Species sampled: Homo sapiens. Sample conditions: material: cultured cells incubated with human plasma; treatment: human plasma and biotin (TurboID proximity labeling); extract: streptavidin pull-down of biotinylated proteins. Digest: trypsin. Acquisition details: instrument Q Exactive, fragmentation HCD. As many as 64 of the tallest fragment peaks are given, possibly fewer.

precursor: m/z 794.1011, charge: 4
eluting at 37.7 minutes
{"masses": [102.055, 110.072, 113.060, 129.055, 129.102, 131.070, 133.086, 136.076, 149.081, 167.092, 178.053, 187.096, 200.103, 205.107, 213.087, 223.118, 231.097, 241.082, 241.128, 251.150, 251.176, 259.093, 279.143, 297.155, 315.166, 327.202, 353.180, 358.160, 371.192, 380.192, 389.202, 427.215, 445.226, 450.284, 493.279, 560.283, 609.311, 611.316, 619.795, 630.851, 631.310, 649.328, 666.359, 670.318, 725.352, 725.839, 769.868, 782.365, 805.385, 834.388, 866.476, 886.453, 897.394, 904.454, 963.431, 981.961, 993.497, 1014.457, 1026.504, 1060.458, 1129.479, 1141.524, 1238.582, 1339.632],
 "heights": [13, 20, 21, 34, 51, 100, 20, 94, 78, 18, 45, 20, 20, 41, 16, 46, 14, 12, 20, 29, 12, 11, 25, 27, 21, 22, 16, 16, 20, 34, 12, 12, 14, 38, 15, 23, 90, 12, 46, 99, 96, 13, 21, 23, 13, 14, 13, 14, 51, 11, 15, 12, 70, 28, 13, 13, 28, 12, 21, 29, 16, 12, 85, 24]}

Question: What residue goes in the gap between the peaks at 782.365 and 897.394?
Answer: The interval measures 115.029 and matches aspartate (D), residue mass 115.027.

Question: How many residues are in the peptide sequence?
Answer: 27 amino acid residues.

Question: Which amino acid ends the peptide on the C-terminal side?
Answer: Lysine, i.e. K.

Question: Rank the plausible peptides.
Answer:
* IHELSSDDYSTEEEAQTPDC(cam)SITDFRK	99%

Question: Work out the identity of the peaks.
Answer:
- 102.055: imm. E
- 110.072: imm. H
- 129.102: y1-H2O
- 136.076: imm. Y
- 251.150: b2
- 380.192: b3
- 450.284: y3
- 493.279: b4
- 619.795: y10++
- 649.328: b6-H2O
- 666.359: y5
- 670.318: y11++
- 725.839: y12-NH3++
- 769.868: y13++
- 782.365: b7
- 834.388: y14++
- 866.476: y7
- 897.394: b8
- 963.431: y16++
- 1026.504: y8
- 1060.458: b9
- 1129.479: b10-H2O
- 1141.524: y9
- 1238.582: y10
- 1339.632: y11